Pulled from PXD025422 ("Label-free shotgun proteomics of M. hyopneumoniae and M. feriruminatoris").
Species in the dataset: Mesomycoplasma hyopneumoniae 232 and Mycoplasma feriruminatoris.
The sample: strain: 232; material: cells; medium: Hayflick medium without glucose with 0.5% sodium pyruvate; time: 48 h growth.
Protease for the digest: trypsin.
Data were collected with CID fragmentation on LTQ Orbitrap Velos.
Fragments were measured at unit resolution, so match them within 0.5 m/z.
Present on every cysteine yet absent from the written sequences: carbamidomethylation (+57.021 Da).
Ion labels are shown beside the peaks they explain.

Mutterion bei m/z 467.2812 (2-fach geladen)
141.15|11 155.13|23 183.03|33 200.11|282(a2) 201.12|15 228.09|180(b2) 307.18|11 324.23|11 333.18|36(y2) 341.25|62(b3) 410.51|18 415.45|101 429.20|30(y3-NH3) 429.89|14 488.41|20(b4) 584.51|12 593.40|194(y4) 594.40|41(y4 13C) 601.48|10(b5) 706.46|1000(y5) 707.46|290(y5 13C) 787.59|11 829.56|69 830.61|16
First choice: NILFLWK
Estimated confidence: almost certain
Other contenders: nothing close
Monoisotopic mass: 932.5484 Da; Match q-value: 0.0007; Organism: Mesomycoplasma hyopneumoniae; Order not fixed by the main ion series: N1-I2, W6-K7